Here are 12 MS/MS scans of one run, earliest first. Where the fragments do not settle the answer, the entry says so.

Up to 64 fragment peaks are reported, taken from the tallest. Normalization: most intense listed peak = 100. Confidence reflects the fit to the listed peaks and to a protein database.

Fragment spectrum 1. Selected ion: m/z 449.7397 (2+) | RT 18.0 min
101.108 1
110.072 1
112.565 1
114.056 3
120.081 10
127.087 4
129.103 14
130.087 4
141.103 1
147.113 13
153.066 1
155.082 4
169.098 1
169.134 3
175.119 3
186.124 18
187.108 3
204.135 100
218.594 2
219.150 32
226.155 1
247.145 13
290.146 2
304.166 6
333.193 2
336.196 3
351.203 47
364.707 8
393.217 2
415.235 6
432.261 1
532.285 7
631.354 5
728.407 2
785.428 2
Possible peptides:
- [+42.0106]-AGPVK[+114.0429]DR [0.90]
Monoisotopic mass: 897.4668 Da
Bonds covered: 6 of 6
Interpreted peaks: b1 114.06 | b2-H2O 153.07 | y1 175.12 | y2 290.15 | y5^2 364.71 | y6^2 393.22 | y3 532.29 | y4 631.35 | y5 728.41 | y6 785.43

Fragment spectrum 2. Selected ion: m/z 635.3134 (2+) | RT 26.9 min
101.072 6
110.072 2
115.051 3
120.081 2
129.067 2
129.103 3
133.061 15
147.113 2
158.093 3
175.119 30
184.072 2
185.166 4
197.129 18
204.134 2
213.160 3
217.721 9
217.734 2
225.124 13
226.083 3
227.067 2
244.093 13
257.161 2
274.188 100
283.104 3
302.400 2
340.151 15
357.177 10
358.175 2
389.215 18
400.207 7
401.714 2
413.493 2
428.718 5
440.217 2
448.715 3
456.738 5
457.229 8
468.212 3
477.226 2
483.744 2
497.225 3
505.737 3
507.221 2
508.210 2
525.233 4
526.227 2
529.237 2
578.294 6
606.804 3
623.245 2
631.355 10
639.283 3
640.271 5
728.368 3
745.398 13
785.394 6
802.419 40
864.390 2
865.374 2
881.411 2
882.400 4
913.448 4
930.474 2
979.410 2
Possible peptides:
- [-17.0265]-QLDQGNK[+114.0429]DVR [0.99]
Monoisotopic mass: 1268.6109 Da
Bonds covered: 8 of 9
Interpreted peaks: immonium Q 101.07 | y1-NH3 158.09 | y1 175.12 | a2 197.13 | b2 225.12 | internal DQ 244.09 | y2-NH3 257.16 | y2 274.19 | b3 340.15 | internal LDQ 357.18 | internal K[+114.0429]D 358.18 | y3 389.22 | y6^2 401.71 | a4 440.22 | y7-H2O^2 456.74 | y7-NH3^2 457.23 | b4 468.21 | b5-H2O 507.22 | b5-NH3 508.21 | b5 525.23 | internal GNK[+114.0429]D 529.24 | y4 631.36 | y5-NH3 728.37 | y5 745.40 | y6-NH3 785.39 | y6 802.42 | b7-NH3 864.39 | b7 881.41 | y7-NH3 913.45 | y7 930.47 | b8-NH3 979.41

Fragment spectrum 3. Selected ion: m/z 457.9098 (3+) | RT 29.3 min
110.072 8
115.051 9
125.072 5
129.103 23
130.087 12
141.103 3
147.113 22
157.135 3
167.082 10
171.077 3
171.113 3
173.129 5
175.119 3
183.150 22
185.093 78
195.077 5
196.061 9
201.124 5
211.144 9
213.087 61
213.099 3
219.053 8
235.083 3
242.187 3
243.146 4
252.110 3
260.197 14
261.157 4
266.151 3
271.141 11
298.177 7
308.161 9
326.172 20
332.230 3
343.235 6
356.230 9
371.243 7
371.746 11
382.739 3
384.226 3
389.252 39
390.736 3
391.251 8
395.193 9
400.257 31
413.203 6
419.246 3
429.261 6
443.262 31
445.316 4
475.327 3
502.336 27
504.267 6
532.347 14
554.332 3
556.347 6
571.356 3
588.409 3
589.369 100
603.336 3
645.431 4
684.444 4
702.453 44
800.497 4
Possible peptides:
- TPK[+114.0429]GPSSVEDIK [0.90]
Monoisotopic mass: 1370.7042 Da
Bonds covered: 4 of 11
Interpreted peaks: y1-H2O 129.10 | y1-NH3 130.09 | y1 147.11 | a2 171.11 | y2-H2O 242.19 | y2 260.20 | y4 504.27 | y5 603.34

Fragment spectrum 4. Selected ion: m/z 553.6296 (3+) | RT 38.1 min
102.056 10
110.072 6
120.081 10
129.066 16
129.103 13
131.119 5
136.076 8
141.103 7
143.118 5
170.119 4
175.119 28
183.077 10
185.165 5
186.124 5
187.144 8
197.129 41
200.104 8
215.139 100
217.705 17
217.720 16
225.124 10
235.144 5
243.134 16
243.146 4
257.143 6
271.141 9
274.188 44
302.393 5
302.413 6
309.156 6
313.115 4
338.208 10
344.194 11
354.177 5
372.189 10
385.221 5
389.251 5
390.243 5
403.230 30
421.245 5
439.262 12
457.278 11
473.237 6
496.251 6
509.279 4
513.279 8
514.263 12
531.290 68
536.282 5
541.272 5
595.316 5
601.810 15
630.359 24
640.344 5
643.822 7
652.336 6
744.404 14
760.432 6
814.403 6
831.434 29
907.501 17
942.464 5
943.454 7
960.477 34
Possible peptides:
- EILTK[+114.0429]ESNVQEVR [0.99]
Monoisotopic mass: 1657.8635 Da
Bonds covered: 11 of 12
Interpreted peaks: a1 102.06 | y1 175.12 | a2 215.14 | b2-H2O 225.12 | b2 243.13 | y4-H2O^2 257.14 | y2 274.19 | b3-H2O 338.21 | internal TK[+114.0429] 344.19 | internal K[+114.0429]E-H2O 354.18 | internal K[+114.0429]E 372.19 | y3-H2O 385.22 | y3 403.23 | internal LTK[+114.0429] 457.28 | internal TK[+114.0429]E 473.24 | y4-H2O 513.28 | y4-NH3 514.26 | y4 531.29 | y9^2 601.81 | y5 630.36 | y10-NH3^2 643.82 | y10^2 652.34 | y6 744.40 | y7-NH3 814.40 | y7 831.43 | y8-H2O 942.46 | y8-NH3 943.45 | y8 960.48

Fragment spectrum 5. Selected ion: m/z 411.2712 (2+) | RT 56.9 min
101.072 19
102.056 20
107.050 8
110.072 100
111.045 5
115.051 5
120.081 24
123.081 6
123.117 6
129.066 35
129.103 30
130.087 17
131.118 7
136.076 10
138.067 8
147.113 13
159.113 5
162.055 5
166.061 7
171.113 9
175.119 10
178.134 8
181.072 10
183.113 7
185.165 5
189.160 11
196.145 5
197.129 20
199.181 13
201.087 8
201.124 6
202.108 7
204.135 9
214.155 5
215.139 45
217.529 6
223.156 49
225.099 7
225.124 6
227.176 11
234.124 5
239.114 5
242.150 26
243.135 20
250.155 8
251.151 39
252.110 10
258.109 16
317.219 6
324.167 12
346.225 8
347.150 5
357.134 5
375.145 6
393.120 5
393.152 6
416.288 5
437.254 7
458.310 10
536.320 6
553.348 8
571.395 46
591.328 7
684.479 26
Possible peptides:
- HLLLLGR [0.98]
Monoisotopic mass: 820.5283 Da
Bonds covered: 4 of 6
Interpreted peaks: immonium H 110.07 | y1 175.12 | a2 223.16 | b2 251.15 | b3-H2O 346.23 | y4 458.31 | y5 571.40 | y6 684.48
Probable second peptide in the scan: SHVLVM[+15.9949]SFIGK, charge 3, m/z 411.89; its peaks: y1 147.11 | y2 204.14 | b2 225.10 | y3 317.22 | b3 324.17 | b4 437.25 | b5 536.32

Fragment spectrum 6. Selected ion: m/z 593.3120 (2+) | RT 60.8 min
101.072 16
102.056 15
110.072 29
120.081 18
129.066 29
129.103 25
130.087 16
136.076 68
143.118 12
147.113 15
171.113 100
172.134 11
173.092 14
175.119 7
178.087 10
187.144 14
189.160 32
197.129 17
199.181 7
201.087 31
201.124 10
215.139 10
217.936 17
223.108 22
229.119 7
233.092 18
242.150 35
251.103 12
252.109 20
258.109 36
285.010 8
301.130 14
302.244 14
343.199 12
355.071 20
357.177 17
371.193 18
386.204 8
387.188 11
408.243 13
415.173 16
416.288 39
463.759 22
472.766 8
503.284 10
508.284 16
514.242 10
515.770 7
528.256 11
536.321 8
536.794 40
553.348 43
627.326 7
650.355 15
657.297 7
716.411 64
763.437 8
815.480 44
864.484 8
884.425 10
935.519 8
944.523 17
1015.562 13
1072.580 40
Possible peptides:
- YSATLFVQEK [0.99]
Monoisotopic mass: 1184.6077 Da
Bonds covered: 6 of 9
Interpreted peaks: immonium Q 101.07 | immonium E 102.06 | immonium F 120.08 | y1-H2O 129.10 | y1-NH3 130.09 | immonium Y 136.08 | y1 147.11 | a2 223.11 | b2-H2O 233.09 | b2 251.10 | y3-H2O 386.20 | y3-NH3 387.19 | y4 503.28 | y5 650.36 | y6 763.44 | y7 864.48 | y8 935.52

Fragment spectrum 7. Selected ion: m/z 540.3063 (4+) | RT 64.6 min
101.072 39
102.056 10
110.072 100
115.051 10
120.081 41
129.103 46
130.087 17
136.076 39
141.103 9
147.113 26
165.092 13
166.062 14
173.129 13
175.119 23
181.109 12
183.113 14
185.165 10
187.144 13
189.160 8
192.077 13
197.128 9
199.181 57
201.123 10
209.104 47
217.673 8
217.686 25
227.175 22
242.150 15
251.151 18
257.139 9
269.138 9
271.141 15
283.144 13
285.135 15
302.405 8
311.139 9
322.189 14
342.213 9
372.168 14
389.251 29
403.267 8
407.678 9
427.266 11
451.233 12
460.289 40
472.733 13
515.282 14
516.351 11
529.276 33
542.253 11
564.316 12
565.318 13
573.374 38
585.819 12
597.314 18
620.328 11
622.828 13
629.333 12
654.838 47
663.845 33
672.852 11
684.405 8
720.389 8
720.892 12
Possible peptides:
- LLQEAHDLHLSSLQLAK[+114.0429]K [0.99]
Monoisotopic mass: 2157.1906 Da
Bonds covered: 9 of 17
Interpreted peaks: immonium Q 101.07 | immonium E 102.06 | immonium H 110.07 | y1-H2O 129.10 | y1-NH3 130.09 | y1 147.11 | a2 199.18 | b2 227.18 | y2 389.25 | internal LAK[+114.0429] 427.27 | y3 460.29 | b9^2 529.28 | y4 573.37 | b10^2 585.82 | b11-H2O^2 620.33 | b11^2 629.33 | b12-H2O^2 663.85 | b12^2 672.85 | y5-NH3 684.41 | b13-H2O^2 720.39 | b13-H2O^2 13C 720.89

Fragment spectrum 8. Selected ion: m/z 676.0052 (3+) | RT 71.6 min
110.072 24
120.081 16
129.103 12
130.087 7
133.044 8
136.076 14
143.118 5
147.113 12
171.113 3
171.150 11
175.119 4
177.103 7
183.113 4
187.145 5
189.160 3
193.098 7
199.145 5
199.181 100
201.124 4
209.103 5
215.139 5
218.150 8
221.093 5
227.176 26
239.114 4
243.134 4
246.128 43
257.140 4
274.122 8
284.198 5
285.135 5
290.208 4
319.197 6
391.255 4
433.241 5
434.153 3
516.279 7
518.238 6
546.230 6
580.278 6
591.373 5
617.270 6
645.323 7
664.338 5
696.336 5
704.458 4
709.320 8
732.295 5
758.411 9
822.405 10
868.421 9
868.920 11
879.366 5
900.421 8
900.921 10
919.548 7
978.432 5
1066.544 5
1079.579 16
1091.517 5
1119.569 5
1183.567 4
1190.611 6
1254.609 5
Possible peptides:
- LLGYSTHADFVLEM[+15.9949]NTAK [0.99]
Monoisotopic mass: 2024.9877 Da
Bonds covered: 12 of 17
Interpreted peaks: immonium H 110.07 | immonium F 120.08 | y1-H2O 129.10 | y1-NH3 130.09 | immonium Y 136.08 | internal LG-CO 143.12 | y1 147.11 | internal LG 171.11 | internal GY-CO 193.10 | a2 199.18 | y2-NH3 201.12 | internal HA 209.10 | internal LE-CO 215.14 | y2 218.15 | internal GY 221.09 | b2 227.18 | internal TH 239.11 | internal LE 243.13 | b3 284.20 | y3 319.20 | y4 433.24 | b5-H2O 516.28 | y5 580.28 | y6-CH4SO 645.32 | y12-CH4SO^2 664.34 | y12^2 696.34 | y6 709.32 | y7-CH4SO 758.41 | y7 822.41 | y16-CH4SO^2 868.42 | y16-CH4SO^2 13C 868.92 | y16^2 900.42 | y16^2 13C 900.92 | y10-CH4SO 1119.57 | y10 1183.57 | y11-CH4SO 1190.61 | y11 1254.61

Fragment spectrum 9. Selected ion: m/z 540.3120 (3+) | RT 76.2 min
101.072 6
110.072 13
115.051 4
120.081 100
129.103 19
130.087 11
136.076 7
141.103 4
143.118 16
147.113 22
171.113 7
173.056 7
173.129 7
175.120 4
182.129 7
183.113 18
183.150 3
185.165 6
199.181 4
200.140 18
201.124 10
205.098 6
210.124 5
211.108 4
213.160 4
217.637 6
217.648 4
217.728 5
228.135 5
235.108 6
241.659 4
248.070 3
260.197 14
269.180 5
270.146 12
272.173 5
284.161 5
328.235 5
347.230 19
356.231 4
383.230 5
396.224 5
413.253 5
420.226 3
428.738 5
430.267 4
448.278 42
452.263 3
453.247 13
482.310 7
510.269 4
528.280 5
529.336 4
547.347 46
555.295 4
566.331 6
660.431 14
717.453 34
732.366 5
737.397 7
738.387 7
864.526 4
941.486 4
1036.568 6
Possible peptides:
- QVK[+114.0429]IGDFGLVTSLK [0.99]
Monoisotopic mass: 1617.9090 Da
Bonds covered: 10 of 13
Interpreted peaks: a1 101.07 | immonium F 120.08 | y1-H2O 129.10 | y1-NH3 130.09 | internal IG-CO 143.12 | y1 147.11 | internal IG 171.11 | internal GD 173.06 | internal VT-CO 173.13 | internal VT-H2O 183.11 | internal LV-CO 185.17 | a2 200.14 | internal VT 201.12 | internal FG 205.10 | b2-H2O 210.12 | b2-NH3 211.11 | internal LV 213.16 | b2 228.14 | y2 260.20 | internal K[+114.0429]I-CO 328.24 | y3 347.23 | internal K[+114.0429]I 356.23 | internal K[+114.0429]IG 413.25 | y4-H2O 430.27 | y4 448.28 | b3-H2O 452.26 | b3-NH3 453.25 | b9-NH3^2 528.28 | y5-H2O 529.34 | y5 547.35 | b4-NH3 566.33 | y6 660.43 | y7 717.45 | b6-H2O 737.40 | b6-NH3 738.39 | y8 864.53 | b8-H2O 941.49 | y10 1036.57

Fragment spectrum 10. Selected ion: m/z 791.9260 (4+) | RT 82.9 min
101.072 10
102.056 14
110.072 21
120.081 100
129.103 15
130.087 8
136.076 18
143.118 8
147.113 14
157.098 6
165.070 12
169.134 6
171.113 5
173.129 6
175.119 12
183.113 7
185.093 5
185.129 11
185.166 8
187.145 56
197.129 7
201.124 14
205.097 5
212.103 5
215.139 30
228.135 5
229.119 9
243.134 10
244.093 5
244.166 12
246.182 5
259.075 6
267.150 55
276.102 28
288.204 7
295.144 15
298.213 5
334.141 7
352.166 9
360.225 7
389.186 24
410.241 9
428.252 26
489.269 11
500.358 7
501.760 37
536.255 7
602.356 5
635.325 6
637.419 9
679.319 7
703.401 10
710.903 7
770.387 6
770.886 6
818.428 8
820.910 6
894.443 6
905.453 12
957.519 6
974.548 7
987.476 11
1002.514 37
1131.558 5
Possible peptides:
- M[+15.9949]QIFVKTLTGK[+114.0429]TITLEVEPSDTIENVK [0.50]
- M[+15.9949]QIFVK[+114.0429]TLTGKTITLEVEPSDTIENVK [0.45]
The peaks do not settle the modification site.
Interpreted peaks, taking the likeliest candidate: immonium Q 101.07 | immonium E 102.06 | immonium F 120.08 | y1-H2O 129.10 | y1-NH3 130.09 | y1 147.11 | b2-CH4SO 212.10 | y2 246.18 | b2-NH3 259.08 | b2 276.10 | y3 360.23 | b3 389.19 | y4 489.27 | y9^2 501.76 | b4 536.26 | y5 602.36 | b5 635.33 | y6 703.40 | y7 818.43 | y8 905.45 | y9 1002.51 | y10 1131.56

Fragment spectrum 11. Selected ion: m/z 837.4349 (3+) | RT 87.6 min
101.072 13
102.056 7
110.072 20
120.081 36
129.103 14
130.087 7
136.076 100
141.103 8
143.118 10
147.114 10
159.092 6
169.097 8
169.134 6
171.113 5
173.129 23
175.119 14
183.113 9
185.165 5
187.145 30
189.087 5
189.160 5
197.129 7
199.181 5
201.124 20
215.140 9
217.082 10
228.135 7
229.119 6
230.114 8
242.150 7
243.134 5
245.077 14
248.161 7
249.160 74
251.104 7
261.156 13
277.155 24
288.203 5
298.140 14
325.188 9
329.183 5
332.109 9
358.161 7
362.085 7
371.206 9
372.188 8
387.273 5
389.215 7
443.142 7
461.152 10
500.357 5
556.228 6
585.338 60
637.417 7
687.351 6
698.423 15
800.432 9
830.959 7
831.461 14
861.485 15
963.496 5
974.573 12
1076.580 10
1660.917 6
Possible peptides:
- LYSEDELPAEFK[+114.0429]LYLPVQNK [0.90]
Monoisotopic mass: 2509.2741 Da
Bonds covered: 9 of 19
Interpreted peaks: immonium Q 101.07 | immonium E 102.06 | immonium F 120.08 | y1-H2O 129.10 | y1-NH3 130.09 | immonium Y 136.08 | internal PA-CO 141.10 | y1 147.11 | internal PA 169.10 | internal PV-CO 169.13 | internal SE-CO 189.09 | internal PV 197.13 | internal EL-CO 215.14 | internal SE 217.08 | internal VQ 228.14 | internal EL 243.13 | internal ED 245.08 | a2 249.16 | internal YS 251.10 | y2 261.16 | b2 277.16 | internal PAE 298.14 | internal PVQ 325.19 | internal SED 332.11 | internal DEL 358.16 | y3-H2O 371.21 | y3-NH3 372.19 | y3 389.22 | internal SEDE 461.15 | y5 585.34 | internal PAEFK[+114.0429] 687.35 | y6 698.42 | internal PAEFK[+114.0429]L 800.43 | y13^2 830.96 | y13^2 13C 831.46 | y7 861.49 | y8 974.57 | y13 1660.92

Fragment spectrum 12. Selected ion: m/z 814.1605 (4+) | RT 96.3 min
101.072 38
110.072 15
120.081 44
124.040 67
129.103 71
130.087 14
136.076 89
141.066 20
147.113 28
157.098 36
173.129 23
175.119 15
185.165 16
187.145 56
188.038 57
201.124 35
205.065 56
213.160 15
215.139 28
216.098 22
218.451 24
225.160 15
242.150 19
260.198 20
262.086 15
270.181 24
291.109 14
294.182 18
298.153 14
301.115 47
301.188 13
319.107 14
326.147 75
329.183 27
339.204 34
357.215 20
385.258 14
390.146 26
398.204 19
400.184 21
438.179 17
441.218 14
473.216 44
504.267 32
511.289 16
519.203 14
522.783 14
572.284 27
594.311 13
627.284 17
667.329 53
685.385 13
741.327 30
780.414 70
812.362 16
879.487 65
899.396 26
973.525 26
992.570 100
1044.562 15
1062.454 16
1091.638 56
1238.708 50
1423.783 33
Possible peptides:
- GVLSLSGAIVSLSDEAPHM[+15.9949]LVVYSANGEM[+15.9949]FK [0.90]
Monoisotopic mass: 3252.6047 Da
Bonds covered: 12 of 30
Interpreted peaks: immonium H 110.07 | immonium F 120.08 | a2 129.10 | y1-NH3 130.09 | immonium Y 136.08 | y1 147.11 | b2 157.10 | internal SGA 216.10 | internal GAI 242.15 | b3 270.18 | y2 294.18 | internal NGE 301.12 | internal LSGA 329.18 | b4-H2O 339.20 | b4 357.22 | y3 441.22 | internal PHM[+15.9949]LV 594.31 | y5 627.28 | b8 685.39 | y6 741.33 | y7 812.36 | y8 899.40 | y9 1062.45
Probable second peptide in the scan: GM[+15.9949]GGAFVLVLYDEIK, charge 2, m/z 814.43; its peaks: b2 205.07 | y2 260.20 | b3 262.09 | b4 319.11 | b5 390.15 | y4 504.27 | y5 667.33 | y6 780.41 | y7 879.49 | y8 992.57 | y9 1091.64 | y10 1238.71 | y13 1423.78

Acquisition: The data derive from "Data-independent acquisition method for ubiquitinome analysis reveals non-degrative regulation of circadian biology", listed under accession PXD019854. Organism(s): Homo sapiens. Lysis in SDC buffer, reduction/alkylation, trypsin/LysC digestion; basic reversed-phase fractionation into 96 fractions concatenated into pools; K-ε-GG antibody diGly enrichment; nanoLC (50 cm C18) on Q Exactive HF-X, DDA Top12 HCD for library. Sample conditions: strain: U2OS; material: cells; treatment: MG132 (proteasome inhibitor); dose: 10 µM; time: 4 h; medium: DMEM with 10% fetal bovine serum; extract: diGly (K-ε-GG) antibody enrichment; fraction: pool P2. Protease for the digest: trypsin. The experiment used HCD for fragmentation.